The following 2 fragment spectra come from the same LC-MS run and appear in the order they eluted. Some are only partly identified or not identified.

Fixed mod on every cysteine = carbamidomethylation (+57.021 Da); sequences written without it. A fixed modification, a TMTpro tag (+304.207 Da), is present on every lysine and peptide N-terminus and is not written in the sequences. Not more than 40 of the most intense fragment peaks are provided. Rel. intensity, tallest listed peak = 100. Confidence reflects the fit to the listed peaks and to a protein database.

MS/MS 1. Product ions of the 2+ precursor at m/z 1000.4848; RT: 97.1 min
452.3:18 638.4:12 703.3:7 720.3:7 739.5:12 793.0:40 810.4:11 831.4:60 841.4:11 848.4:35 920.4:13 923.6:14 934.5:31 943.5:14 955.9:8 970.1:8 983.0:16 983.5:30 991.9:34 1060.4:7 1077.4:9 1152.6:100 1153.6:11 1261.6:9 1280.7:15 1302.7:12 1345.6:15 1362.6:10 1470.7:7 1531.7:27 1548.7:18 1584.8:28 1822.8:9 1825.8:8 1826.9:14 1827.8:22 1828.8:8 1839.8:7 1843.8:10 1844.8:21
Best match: unidentified

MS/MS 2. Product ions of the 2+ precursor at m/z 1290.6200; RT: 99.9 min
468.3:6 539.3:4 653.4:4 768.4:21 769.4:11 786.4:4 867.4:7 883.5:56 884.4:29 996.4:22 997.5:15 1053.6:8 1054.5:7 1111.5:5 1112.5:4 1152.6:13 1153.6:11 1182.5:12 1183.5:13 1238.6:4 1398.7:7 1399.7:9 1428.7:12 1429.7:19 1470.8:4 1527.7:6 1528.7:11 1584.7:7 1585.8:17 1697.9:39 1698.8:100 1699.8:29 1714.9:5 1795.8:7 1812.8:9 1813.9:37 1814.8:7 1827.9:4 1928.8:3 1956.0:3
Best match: YANDN[Deamidated]GIVFVADEIQSGFCR (prob. 0.99)
Fragment assignments: b(5) at 883.5, y(15) at 1697.9, b(5) isotope at 884.4, y(8) at 996.4, b(4) at 768.4, y(8) isotope at 997.5, b(8) at 1152.6, y(10) at 1182.5, y(12) at 1428.7, b(4) isotope at 769.4, b(8) isotope at 1153.6, y(16) at 1812.8, b(7) at 1053.6, b(10) at 1398.7, b(12) at 1584.7, y(7) at 867.4, y(16)-NH3 at 1795.8, b(7) isotope at 1054.5, b(1) at 468.3, y(13) at 1527.7, y(9) at 1111.5, y(9) isotope at 1112.5, b(3) at 653.4

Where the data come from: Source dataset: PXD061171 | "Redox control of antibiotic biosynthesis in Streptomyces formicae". Biological source: Streptomyces formicae. Recorded for this sample: material: whole-cell biomass; medium: SFM agar; time: 5 days growth. Cleaved with trypsin. Run on Orbitrap Eclipse, fragmented with CID. Expect fragment mass errors of up to 0.5 m/z.